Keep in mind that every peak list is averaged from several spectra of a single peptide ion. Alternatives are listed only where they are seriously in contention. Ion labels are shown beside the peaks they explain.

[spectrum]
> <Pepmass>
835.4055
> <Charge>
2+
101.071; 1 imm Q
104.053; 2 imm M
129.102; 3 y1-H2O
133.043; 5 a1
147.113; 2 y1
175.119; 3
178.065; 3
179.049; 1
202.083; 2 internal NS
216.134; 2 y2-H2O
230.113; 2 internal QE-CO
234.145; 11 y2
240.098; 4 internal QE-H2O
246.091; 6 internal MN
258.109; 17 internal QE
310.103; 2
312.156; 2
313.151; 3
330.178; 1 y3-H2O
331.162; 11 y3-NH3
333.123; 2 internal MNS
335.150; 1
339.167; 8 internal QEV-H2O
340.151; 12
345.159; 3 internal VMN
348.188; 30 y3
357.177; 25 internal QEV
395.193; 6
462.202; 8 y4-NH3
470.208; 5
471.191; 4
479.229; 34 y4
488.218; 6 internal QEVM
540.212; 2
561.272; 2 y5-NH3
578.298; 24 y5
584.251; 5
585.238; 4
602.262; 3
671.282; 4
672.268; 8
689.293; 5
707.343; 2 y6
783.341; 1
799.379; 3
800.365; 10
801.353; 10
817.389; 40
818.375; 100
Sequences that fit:
  C(+57.02)LIREYQEVMNSK	99%
Mods: carbamidomethylation on C1
Calculated monoisotopic mass: 1668.7964 Da
Cleavages seen: 6 of 12

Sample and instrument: The sample comes from Homo sapiens. Fragmentation method: HCD.